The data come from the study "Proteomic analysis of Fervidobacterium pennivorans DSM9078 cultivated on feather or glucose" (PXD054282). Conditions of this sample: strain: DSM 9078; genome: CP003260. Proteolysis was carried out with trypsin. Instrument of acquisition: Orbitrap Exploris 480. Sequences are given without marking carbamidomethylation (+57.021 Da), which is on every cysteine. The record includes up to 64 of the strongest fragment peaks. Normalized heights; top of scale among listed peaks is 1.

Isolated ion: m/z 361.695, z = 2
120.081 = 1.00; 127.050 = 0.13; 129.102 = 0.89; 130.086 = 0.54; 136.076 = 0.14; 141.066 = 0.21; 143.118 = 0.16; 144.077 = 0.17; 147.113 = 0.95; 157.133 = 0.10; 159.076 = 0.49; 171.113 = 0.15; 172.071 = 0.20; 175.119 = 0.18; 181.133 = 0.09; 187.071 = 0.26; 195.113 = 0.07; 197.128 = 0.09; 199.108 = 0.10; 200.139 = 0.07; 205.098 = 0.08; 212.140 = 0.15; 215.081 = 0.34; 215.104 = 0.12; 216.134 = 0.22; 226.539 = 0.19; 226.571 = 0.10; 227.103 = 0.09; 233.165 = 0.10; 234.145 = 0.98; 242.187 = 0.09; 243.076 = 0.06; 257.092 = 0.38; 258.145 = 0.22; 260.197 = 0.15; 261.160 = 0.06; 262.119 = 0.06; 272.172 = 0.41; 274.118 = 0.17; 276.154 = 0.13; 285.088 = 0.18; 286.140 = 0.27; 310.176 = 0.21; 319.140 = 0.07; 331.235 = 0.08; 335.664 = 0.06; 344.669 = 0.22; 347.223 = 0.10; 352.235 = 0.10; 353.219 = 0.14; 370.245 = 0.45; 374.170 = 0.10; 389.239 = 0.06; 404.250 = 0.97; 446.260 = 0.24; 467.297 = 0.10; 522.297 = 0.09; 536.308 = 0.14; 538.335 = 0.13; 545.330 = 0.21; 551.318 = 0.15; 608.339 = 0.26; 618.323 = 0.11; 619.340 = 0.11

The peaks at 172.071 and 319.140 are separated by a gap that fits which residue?
The step is 147.069; phenylalanine (F) has residue mass 147.068 and matches it.

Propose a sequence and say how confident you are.
NGFGISK - 99%

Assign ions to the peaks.
F immonium 120.081
y1-18 129.102
y1-17 130.086
a2 144.077
y1 147.113
b2 172.071
y2-18 216.134
y2 234.145
int. GIS 258.145
int. GFG 262.119
b3 319.140
y4 404.250
y5 551.318
y6 608.339

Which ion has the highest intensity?
The identity of the m/z 120.081 peak is F immonium: the immonium ion of phenylalanine.

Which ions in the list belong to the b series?
b2 and b3.

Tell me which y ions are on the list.
y1, y2, y4, y5 and y6.